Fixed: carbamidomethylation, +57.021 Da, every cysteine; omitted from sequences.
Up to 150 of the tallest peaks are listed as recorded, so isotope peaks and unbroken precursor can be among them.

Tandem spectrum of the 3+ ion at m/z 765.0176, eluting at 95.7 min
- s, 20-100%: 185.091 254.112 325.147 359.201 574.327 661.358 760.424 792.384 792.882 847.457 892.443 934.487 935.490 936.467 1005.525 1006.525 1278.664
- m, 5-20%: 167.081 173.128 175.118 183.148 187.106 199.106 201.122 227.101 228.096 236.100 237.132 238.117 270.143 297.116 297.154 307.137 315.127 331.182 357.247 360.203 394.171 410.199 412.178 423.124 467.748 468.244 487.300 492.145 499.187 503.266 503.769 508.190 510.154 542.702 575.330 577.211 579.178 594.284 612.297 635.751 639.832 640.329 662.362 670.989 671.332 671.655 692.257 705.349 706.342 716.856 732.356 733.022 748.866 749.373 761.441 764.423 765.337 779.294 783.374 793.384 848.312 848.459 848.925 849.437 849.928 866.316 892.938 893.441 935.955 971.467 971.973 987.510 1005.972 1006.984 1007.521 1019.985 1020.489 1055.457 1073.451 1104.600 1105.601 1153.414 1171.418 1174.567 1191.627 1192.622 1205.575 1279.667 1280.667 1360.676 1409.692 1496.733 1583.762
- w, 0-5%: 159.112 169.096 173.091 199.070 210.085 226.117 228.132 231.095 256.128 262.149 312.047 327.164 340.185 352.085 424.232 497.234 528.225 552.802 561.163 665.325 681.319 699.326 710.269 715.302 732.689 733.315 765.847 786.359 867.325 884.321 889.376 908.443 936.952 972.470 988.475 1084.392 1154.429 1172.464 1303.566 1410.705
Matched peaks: 175.118 = y1, 262.149 = y2, 359.201 = y3, 487.300 = y4, 574.327 = y5, 661.358 = y6, 331.182 = y6++, 760.424 = y7, 847.457 = y8, 424.232 = y8++, 934.487 = y9, 467.748 = y9++, 1005.525 = y10, 503.266 = y10++, 1104.600 = y11, 552.802 = y11++, 1191.627 = y12, 1278.664 = y13, 639.832 = y13++, 1409.692 = y14, 705.349 = y14++, 1496.733 = y15, 748.866 = y15++, 1583.762 = y16, 792.384 = y16++, 848.925 = y17++, 892.443 = y18++, 935.955 = y19++, 971.467 = y20++, 185.091 = b2, 352.085 = b3, 423.124 = b4, 510.154 = b5, 710.269 = b7, 987.510 = y10-H2O, 783.374 = y16-H2O++, 167.081 = b2-H2O, 254.112 = b3-H3PO4, 325.147 = b4-H3PO4, 412.178 = b5-H3PO4, 492.145 = b5-H2O, 579.178 = b6-H2O, 612.297 = b7-H3PO4, 692.257 = b7-H2O, 699.326 = b8-H3PO4, 779.294 = b8-H2O, 786.359 = b9-H3PO4, 866.316 = b9-H2O, 1084.392 = b11-H2O, 1171.418 = b12-H2O, 732.356 = parent-H3PO4+++, 159.112 = SV-CO internal, 169.096 = SV-H2O internal, 173.128 = SL-CO internal, 187.106 = SV internal, 201.122 = SL internal, 360.203 = y3 iso1, 503.769 = y10++ iso1, 575.330 = y5 iso1, 640.329 = y13++ iso1, 662.362 = y6 iso1, 732.689 = parent-H3PO4+++ iso1, 733.022 = parent-H3PO4+++ iso2, 749.373 = y15++ iso1, 792.882 = y16++ iso1, 793.384 = y16++ iso2, 848.459 = y8 iso1, 867.325 = b9-H2O iso1, 892.938 = y18++ iso1, 893.441 = y18++ iso2, 935.490 = y9 iso1, 971.973 = y20++ iso1, 972.470 = y20++ iso2, 1006.525 = y10 iso1, 1007.521 = y10 iso2, 1105.601 = y11 iso1, 1192.622 = y12 iso1, 1279.667 = y13 iso1, 1280.667 = y13 iso2, 1410.705 = y14 iso1
Best match: SPS(ph)ASSLSSMSSVASSVSSKPSR
Chance of being right: 0.90
Alternative assignments: S(ph)PSASSLSSMSSVASSVSSKPSR, probability 0.05
Bonds covered: 21 of 22 | Measured neutral mass: 2292.031 Da | Order not fixed by the main ion series: S1-P2

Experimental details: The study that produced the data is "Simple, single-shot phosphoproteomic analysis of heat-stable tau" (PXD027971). The study covers Macaca mulatta and Rattus norvegicus. The sample was digested using trypsin. The peptides were measured on Q Exactive.